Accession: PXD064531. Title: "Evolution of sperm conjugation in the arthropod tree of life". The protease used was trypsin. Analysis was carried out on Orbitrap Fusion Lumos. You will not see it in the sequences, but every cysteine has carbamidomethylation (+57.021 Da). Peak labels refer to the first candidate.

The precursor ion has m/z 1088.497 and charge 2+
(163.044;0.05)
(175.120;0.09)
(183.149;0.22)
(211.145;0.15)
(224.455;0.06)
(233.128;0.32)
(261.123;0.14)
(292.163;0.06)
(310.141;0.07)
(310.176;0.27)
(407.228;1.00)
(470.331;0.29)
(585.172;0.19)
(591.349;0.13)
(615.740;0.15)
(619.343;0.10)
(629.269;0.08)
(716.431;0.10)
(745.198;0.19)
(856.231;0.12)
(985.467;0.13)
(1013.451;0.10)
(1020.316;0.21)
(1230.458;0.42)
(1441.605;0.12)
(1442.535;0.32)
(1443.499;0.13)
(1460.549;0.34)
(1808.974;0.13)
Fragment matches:
m/z 292.163: y2-H2O+
m/z 310.141: b3-H2O+
m/z 310.176: y2+
m/z 407.228: y3+
m/z 716.431: y6+
m/z 1013.451: b8+
m/z 1442.535: b12-H2O+
m/z 1460.549: b12+
Suggested sequence: ETPIFQCHGDCDPIVPYK
Probability correct: 60%